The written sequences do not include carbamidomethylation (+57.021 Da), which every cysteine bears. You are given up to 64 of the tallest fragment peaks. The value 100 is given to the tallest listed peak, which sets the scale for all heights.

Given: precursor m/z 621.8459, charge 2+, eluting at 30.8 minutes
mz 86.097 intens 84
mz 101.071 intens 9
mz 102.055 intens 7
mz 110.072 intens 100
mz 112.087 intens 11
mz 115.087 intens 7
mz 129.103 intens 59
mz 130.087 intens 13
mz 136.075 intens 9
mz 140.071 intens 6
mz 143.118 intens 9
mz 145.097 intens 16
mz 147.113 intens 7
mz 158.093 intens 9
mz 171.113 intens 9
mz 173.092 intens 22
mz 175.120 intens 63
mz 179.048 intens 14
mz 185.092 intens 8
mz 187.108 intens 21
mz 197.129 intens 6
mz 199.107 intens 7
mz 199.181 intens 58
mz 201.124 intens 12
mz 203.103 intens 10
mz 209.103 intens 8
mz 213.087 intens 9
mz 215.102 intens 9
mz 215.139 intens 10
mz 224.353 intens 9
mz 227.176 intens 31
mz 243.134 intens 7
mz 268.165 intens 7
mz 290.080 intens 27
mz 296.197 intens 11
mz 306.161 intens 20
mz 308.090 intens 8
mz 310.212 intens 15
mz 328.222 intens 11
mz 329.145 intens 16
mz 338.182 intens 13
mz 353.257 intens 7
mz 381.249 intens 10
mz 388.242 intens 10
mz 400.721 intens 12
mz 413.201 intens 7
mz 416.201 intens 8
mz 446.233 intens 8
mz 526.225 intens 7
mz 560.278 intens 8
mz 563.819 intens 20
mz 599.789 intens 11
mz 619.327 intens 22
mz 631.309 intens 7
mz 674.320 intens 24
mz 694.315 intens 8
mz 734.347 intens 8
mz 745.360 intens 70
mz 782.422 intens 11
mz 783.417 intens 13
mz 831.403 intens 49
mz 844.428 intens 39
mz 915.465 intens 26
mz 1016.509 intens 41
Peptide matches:
  LLTAVANNAAER (prob. 99%)
PTMs: none; Molecular formula: C52H91N17O18; Mass error: +3.6 ppm; Explained intensity: 48%; Order not shown by the fragments: A9-E11
Explained peaks: 86.097: imm. L/I, 102.055: imm. E, 112.087: imm. R-NH3, 143.118: int(AV-CO), 145.097: int(TA-CO), 158.093: y1-NH3, 171.113: int(AV), 173.092: int(TA), 175.120: y1, 197.129: int(LT-H2O), 199.181: a2, 215.139: int(LT), 227.176: b2, 310.212: b3-H2O, 328.222: b3, 381.249: b4-H2O, 446.233: y4, 560.278: y5, 674.320: y6, 745.360: y7, 844.428: y8, 915.465: y9, 1016.509: y10
Likely co-fragmented peptide: TTHADIEQHPDLAEMR/3 at m/z 621.96, with 203.103: b2, 306.161: y2, 526.225: b5, 619.327: y5, 734.347: y6, 831.403: y7

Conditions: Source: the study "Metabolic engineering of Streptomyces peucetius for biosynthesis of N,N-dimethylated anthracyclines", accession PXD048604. organism=Streptomyces peucetius subsp. caesius. Proteins were proteolysed with trypsin. Measured on Q Exactive HF (HCD).